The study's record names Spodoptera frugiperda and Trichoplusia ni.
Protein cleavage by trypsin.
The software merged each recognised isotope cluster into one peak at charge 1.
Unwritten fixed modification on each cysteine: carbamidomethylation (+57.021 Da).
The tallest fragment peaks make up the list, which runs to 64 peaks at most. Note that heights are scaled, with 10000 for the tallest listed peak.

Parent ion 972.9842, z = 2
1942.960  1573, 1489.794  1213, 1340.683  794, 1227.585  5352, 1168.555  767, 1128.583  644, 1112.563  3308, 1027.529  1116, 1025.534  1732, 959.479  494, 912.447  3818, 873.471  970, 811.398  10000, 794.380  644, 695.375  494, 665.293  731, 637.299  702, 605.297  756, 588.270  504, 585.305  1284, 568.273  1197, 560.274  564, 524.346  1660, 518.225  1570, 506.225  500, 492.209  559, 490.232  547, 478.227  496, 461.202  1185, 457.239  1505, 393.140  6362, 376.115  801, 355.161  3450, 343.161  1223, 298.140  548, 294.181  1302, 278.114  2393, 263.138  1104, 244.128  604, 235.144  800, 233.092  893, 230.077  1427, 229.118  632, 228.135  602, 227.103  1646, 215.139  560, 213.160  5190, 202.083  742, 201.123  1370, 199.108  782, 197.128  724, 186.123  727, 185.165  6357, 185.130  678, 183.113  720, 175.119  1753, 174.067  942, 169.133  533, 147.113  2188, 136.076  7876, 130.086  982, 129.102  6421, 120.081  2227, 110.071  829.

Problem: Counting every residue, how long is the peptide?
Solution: 16 residues long.

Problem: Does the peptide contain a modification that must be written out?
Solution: Yes, it bears deamidation on N7.

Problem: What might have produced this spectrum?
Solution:
1) IVYNDLN(deam)SITPEQYFK (99%)

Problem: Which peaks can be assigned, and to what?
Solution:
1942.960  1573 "?", 1489.794  1213 "?", 1340.683  794 "y11", 1227.585  5352 "y10", 1168.555  767 "?", 1128.583  644 "?", 1112.563  3308 "y9", 1027.529  1116 "?", 1025.534  1732 "y8", 959.479  494 "?", 912.447  3818 "y7", 873.471  970 "?", 811.398  10000 "y6", 794.380  644 "y6-NH3", 695.375  494 "?", 665.293  731 "PEQYF internal", 637.299  702 "?", 605.297  756 "b5", 588.270  504 "b5-NH3", 585.305  1284 "y4", 568.273  1197 "y4-NH3", 560.274  564 "?", 524.346  1660 "?", 518.225  1570 "PEQY internal", 506.225  500 "YNDL internal", 492.209  559 "VYND internal", 490.232  547 "?", 478.227  496 "?", 461.202  1185 "?", 457.239  1505 "y3", 393.140  6362 "YND internal", 376.115  801 "?", 355.161  3450 "PEQ internal", 343.161  1223 "NDL internal", 298.140  548 "?", 294.181  1302 "y2", 278.114  2393 "YN internal", 263.138  1104 "VY internal", 244.128  604 "?", 235.144  800 "VY-CO internal", 233.092  893 "?", 230.077  1427 "ND internal", 229.118  632 "DL internal", 228.135  602 "?", 227.103  1646 "PE internal", 215.139  560 "IT internal", 213.160  5190 "b2", 202.083  742 "ND-CO internal", 201.123  1370 "SI internal", 199.108  782 "TP internal", 197.128  724 "IT-H2O internal", 186.123  727 "?", 185.165  6357 "a2", 185.130  678 "?", 183.113  720 "SI-H2O internal", 175.119  1753 "?", 174.067  942 "?", 169.133  533 "?", 147.113  2188 "y1", 136.076  7876 "imm(Y)", 130.086  982 "y1-NH3", 129.102  6421 "y1-H2O", 120.081  2227 "imm(F)", 110.071  829 "?".

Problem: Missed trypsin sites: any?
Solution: Zero missed sites.

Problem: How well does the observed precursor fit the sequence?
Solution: The deviation from the calculated m/z of 972.9831 is +1.1 ppm.

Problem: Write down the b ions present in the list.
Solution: b2 and b5.